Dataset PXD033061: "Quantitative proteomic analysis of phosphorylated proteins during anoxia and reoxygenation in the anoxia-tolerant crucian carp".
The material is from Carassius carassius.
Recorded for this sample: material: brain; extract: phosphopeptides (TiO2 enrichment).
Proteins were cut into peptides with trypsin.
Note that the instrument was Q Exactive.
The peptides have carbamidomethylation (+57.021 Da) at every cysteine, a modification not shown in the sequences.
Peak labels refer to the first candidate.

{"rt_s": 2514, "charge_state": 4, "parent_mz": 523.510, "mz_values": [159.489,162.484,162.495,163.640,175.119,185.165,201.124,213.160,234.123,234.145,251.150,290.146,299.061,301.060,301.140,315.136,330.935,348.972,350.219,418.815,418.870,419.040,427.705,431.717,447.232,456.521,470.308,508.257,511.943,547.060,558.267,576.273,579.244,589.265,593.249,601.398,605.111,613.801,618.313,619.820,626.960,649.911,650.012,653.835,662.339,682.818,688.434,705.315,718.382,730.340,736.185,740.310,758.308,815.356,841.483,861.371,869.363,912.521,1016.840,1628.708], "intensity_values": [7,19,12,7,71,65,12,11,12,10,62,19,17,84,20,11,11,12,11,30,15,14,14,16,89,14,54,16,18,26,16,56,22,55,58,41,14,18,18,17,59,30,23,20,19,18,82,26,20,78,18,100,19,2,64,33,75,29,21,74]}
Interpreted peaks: 175.119 -> y(1), 185.165 -> a(2), 213.160 -> b(2), 290.146 -> y(2), 350.219 -> int. VLH, 579.244 -> y(9)^2, 589.265 -> y(14)^3, 593.249 -> y(5), 626.960 -> y(15)^3, 869.363 -> y(7), 1628.708 -> y(13)
Peptide matches:
  IVLHLKDDCKEFSSEDR, 99%
Modifications: only the fixed ones; Theoretical neutral mass: 2090.0103 Da; Cleavages seen: 8 of 16; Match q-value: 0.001